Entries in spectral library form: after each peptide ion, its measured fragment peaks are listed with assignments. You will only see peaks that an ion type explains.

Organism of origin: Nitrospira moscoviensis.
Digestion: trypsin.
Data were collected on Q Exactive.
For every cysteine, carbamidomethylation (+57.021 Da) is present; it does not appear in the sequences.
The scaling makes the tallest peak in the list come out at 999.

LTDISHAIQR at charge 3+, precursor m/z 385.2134
84.045 48 imm Q-NH3
86.097 999 imm L/I
101.071 17 imm Q
110.071 170 imm H
112.086 32 imm R-NH3
157.132 25 AI-CO internal
173.128 21 IS-CO internal
175.118 170 y1
183.112 19 IS-H2O internal
185.127 26 AI internal
187.143 97 a2
189.085 23 TD-CO internal
197.102 31 SH-CO internal
197.128 24 b2-H2O
201.122 190 IS internal
209.103 15 HA internal
215.138 43 b2
217.081 65 TD internal
225.098 67 SH internal
229.117 17 DI internal
286.149 18 y2-NH3
296.134 29 SHA internal
303.174 47 y2
312.680 141 y5++
356.196 120 y6++
409.216 16 ISHA internal
412.739 17 y7++
416.260 77 y3
470.250 57 y8++
487.296 245 y4
511.766 19 y9-H2O++
520.770 28 y9++
624.354 109 y5
693.369 23 y6-H2O
711.387 181 y6
824.461 32 y7
How sure: confident, 99%